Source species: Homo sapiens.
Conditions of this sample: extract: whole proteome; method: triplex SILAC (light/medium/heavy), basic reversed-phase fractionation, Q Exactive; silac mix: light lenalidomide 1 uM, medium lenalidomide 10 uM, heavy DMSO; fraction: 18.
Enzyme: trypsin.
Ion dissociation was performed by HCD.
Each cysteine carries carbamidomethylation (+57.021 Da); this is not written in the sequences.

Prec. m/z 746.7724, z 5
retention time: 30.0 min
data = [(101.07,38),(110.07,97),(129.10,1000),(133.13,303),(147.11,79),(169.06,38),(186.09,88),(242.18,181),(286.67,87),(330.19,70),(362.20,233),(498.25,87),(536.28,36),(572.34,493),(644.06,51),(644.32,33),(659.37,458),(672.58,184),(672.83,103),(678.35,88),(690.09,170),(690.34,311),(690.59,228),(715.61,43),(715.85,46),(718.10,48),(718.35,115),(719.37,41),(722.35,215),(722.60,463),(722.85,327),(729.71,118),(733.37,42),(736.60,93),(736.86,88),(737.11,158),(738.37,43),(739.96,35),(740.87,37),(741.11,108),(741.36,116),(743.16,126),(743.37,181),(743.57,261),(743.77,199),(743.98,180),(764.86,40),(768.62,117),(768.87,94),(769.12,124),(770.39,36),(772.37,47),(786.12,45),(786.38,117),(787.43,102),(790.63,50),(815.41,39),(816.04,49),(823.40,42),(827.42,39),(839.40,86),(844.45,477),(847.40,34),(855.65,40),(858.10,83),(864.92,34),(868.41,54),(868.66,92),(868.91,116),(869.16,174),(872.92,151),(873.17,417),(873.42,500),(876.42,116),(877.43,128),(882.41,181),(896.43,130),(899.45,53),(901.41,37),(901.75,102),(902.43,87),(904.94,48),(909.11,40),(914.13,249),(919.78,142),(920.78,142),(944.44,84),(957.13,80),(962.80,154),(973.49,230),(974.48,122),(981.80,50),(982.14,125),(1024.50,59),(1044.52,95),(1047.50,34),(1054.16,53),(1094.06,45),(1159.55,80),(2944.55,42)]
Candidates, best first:
  LKAQQNTDKDAAAHLQTSHKPSAEDAEGQSPLSQK (confidence 0.90)
Chemical formula: C155H253N49O58
Share of listed intensity explained: 44%
Backbone bonds with an ion: 15 of 34
Source protein: Nuclear receptor-binding factor 2 (NRBF2, Q96F24)
Position in protein: 84-118
Precursor neutral mass: 3728.826 Da
Peak identities: 147.11 is y1 | 362.20 is y3 | 572.34 is y5 | 286.67 is y5²⁺ | 659.37 is y6 | 330.19 is y6²⁺ | 787.43 is y7 | 844.45 is y8 | 973.49 is y9 | 1044.52 is y10 | 1159.55 is y11 | 772.37 is y15²⁺ | 904.94 is y17²⁺ | 242.18 is b2 | 899.45 is b8 | 678.35 is b13²⁺ | 498.25 is b14³⁺ | 1094.06 is b20²⁺ | 729.71 is b20³⁺ | 919.78 is b26³⁺ | 962.80 is b27³⁺ | 981.80 is b28³⁺ | 1024.50 is b29³⁺ | 129.10 is y1-H2O | 770.39 is y7-NH3 | 827.42 is y8-NH3 | 896.43 is y17-NH3²⁺ | 882.41 is b8-NH3 | 743.16 is prec-H2O⁵⁺ | 743.37 is prec-NH3⁵⁺ | 101.07 is imm Q | 110.07 is imm H | 743.57 is prec-NH3⁵⁺ M+1 | 743.77 is prec-NH3⁵⁺ M+2 | 982.14 is b28³⁺ M+1